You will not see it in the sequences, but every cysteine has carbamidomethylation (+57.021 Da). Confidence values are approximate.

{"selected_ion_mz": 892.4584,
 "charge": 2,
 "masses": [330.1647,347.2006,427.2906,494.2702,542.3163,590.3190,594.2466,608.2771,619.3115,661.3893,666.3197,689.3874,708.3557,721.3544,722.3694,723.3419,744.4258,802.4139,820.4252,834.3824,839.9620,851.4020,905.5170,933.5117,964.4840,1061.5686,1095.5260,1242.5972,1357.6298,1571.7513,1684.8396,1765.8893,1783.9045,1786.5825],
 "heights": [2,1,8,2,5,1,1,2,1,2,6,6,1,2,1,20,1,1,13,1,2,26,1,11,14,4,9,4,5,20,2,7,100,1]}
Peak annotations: int(K[+86.0368]D) at 330.1647; y(3)+ at 347.2006; b(3)+ at 427.2906; y(4)+ at 494.2702; b(4)+ at 542.3163; int(IK[+86.0368]DF) at 590.3190; int(K[+86.0368]DFM) at 608.2771; a(5)+ at 661.3893; y(6)+ at 666.3197; b(5)+ at 689.3874; y(7)+ at 723.3419; b(6)-H2O+ at 802.4139; b(6)+ at 820.4252; y(8)-NH3+ at 834.3824; y(8)+ at 851.4020; a(7)+ at 905.5170; b(7)+ at 933.5117; y(9)+ at 964.4840; b(8)+ at 1061.5686; y(10)+ at 1095.5260; y(11)+ at 1242.5972; y(12)+ at 1357.6298; y(13)+ at 1571.7513; y(14)+ at 1684.8396; parent+ at 1783.9045
Best candidate: VIK[+86.0368]DFMIQGGDFTAR
How sure: 0.90
Modified residues: hydroxyisobutyrylation on K3
Formula: C80H126N20O24S
Theoretical neutral mass: 1782.8975 Da
Precursor error: +2.7 ppm
Explained intensity: 94%
Cleavages seen: 11 of 14
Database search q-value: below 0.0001
Taxon: Mus musculus
Observed mass: 1782.902 Da
Order not shown by the fragments: G10-D11, T13-R15

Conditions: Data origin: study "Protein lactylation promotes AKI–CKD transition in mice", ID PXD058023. Organism(s): Mus musculus. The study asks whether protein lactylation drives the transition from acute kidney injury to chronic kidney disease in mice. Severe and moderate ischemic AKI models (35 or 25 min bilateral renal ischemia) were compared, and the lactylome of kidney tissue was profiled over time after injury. Sample conditions: material: kidney. Proteins were cut into peptides with trypsin. Source instrument: timsTOF Pro. Multiply charged fragments may be listed at their singly charged m/z, since the data were charge-deconvoluted.